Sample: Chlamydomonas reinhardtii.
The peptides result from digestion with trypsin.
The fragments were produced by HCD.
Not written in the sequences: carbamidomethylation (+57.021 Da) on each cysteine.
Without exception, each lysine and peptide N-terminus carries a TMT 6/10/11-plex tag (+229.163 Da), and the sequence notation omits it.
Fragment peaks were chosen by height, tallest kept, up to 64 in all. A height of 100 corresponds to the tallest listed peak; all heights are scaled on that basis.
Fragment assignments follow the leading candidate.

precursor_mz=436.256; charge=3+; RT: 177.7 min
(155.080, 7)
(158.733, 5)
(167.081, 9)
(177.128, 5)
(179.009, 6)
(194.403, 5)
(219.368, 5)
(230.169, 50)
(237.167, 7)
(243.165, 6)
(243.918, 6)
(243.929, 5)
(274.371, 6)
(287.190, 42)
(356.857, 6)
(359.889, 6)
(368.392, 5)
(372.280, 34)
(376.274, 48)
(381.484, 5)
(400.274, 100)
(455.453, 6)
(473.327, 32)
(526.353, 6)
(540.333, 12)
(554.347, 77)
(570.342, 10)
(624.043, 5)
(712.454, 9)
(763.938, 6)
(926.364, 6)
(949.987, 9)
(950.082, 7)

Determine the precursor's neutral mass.
By the relation M = (m/z − 1.00728) × 3, M is 1305.746 Da.

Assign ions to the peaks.
376.27 is y1 +K | 473.33 is y2 +P | 237.17 is y2^2 | 287.19 is b1 +G | 400.27 is b2 +L | 554.35 is b4 +PG | 712.45 is y5-98 | 372.28 is a2 | 526.35 is a4 | 155.08 is internal PG | 230.17 is whole tag

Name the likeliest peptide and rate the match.
1) GLPGIS[Phospho]PK (firm)

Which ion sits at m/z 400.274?
The peak at m/z 400.274 comes from b2, that is, the first 2 residues (GL), charge 1+.

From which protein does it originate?
Phospholipid-transporting ATPase (CHLRE_12g536000v5, A0A2K3D560), residues 1217 to 1224.